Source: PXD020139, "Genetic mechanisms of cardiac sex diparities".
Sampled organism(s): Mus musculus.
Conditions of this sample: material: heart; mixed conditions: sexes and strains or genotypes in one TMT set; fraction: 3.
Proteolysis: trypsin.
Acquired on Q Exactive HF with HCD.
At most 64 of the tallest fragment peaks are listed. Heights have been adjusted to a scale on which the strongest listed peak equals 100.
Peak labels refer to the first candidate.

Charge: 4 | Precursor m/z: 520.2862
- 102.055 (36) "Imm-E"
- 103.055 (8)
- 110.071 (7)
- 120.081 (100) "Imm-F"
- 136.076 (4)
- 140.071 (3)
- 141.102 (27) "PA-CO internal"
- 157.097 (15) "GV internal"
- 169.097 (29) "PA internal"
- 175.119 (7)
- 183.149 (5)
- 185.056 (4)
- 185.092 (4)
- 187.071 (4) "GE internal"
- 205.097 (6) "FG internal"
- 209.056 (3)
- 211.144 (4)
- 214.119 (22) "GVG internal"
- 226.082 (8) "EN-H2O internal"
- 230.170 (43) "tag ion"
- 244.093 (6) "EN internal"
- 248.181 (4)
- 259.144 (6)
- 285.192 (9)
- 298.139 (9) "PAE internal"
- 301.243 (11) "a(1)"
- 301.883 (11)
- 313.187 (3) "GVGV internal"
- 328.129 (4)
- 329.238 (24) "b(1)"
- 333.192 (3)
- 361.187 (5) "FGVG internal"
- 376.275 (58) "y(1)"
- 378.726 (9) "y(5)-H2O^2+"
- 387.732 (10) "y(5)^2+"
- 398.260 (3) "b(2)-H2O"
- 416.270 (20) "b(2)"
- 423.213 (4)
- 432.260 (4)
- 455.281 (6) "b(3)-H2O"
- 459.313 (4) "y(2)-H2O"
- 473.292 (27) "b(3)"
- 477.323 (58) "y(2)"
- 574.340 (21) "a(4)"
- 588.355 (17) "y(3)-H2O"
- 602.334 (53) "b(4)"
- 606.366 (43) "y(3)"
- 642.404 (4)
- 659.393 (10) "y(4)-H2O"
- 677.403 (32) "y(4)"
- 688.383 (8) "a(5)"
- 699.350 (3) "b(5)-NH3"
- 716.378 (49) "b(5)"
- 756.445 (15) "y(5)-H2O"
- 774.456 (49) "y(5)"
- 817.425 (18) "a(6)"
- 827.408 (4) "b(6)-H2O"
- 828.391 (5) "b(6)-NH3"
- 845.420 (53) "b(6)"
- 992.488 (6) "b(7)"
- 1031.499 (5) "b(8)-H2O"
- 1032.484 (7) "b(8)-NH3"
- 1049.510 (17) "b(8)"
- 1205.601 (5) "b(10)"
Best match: [TMT6plex]-VSGENEFGVGVPAETK[TMT6plex] 99%
Elemental formula: C86[13C]8H150N20[15N]2O30 | Theoretical neutral mass: 2077.1097 Da | Precursor error: +2.9 ppm | Cleavages seen: 14 of 15 | Source protein: Titin (Ttn, A2ASS6) | Residues: 28140-28155 | Species: Mus musculus | Order not shown by the fragments: V9-G10